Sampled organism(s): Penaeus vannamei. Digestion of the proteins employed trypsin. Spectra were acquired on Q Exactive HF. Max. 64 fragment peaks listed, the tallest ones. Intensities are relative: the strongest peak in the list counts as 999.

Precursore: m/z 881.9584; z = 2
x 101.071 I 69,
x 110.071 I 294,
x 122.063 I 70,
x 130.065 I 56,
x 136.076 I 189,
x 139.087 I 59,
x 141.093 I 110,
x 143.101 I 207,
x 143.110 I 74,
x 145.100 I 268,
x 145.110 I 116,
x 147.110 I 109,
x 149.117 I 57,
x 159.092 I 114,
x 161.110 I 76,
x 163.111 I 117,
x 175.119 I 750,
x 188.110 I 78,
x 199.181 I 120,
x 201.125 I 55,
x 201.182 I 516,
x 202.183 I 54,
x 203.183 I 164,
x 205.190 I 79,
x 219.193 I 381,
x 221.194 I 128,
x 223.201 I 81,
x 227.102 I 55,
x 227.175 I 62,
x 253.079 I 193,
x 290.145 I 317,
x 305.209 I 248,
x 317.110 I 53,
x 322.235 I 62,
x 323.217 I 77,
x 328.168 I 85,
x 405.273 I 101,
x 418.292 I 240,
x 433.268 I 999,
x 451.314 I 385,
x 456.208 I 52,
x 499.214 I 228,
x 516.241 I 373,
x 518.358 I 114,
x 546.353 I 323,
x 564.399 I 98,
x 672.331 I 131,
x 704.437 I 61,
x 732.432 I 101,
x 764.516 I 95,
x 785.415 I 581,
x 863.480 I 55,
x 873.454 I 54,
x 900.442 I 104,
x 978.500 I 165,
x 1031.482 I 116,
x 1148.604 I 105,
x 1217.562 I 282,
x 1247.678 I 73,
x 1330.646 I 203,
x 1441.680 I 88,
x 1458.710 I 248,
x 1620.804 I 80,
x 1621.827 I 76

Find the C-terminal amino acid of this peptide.
Arginine, R.

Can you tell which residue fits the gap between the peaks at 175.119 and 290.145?
Here the gap is 115.026, a match for aspartate (D) with its residue mass of 115.027.

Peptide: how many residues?
12 residues.

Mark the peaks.
m/z 175.119: y1
m/z 290.145: y2
m/z 516.241: y4
m/z 672.331: y6
m/z 785.415: y7
m/z 900.442: y8
m/z 1031.482: y9
m/z 1217.562: y10
m/z 1330.646: y11
m/z 433.268: b1
m/z 546.353: b2
m/z 732.432: b3
m/z 863.480: b4
m/z 978.500: b5
m/z 1148.604: b7
m/z 1247.678: b8
m/z 499.214: y4-NH3
m/z 405.273: a1
m/z 518.358: a2
m/z 704.437: a3
m/z 227.102: int(PE)
m/z 101.071: immonium Q
m/z 159.092: immonium W

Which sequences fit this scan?
(itraq8)-QIWMDLGVPEDR
ID confidence: 99%

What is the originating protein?
Alanine--tRNA ligase (C7M84_024675, A0A3R7PZK5), residues 184 to 195.

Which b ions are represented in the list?
b1, b2, b3, b4, b5, b7 and b8.

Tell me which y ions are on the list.
y1, y2, y4, y6, y7, y8, y9, y10 and y11.